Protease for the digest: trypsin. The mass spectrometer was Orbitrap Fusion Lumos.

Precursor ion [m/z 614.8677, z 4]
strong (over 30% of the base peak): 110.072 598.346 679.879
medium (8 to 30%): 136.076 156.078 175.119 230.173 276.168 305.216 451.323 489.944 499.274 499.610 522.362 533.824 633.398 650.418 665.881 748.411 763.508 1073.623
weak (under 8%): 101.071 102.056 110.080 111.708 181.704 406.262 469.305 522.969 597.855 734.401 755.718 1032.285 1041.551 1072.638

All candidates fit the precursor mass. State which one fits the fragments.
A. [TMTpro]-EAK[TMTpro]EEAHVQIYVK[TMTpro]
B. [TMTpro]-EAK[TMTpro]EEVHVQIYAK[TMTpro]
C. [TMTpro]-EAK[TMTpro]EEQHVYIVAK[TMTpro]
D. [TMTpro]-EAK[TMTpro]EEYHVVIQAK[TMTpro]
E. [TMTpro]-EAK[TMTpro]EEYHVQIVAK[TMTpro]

Select D ([TMTpro]-EAK[TMTpro]EEYHVVIQAK[TMTpro]). Matching the b and y ions to the spectrum gives 4 for A, 5 for B, 5 for C, 10 for D and 8 for E.

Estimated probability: 0.99
Assignments:
101.071: Imm-Q
102.056: Imm-E
110.072: Imm-H
136.076: Imm-Y
305.216: cleaved tag
406.262: a1
451.323: y1
469.305: b3(2+)
499.274: b7(3+)
522.362: y2
533.824: b4(2+)
598.346: b5(2+)
633.398: y3-17
650.418: y3
679.879: b6(2+)
748.411: b7(2+)
763.508: y4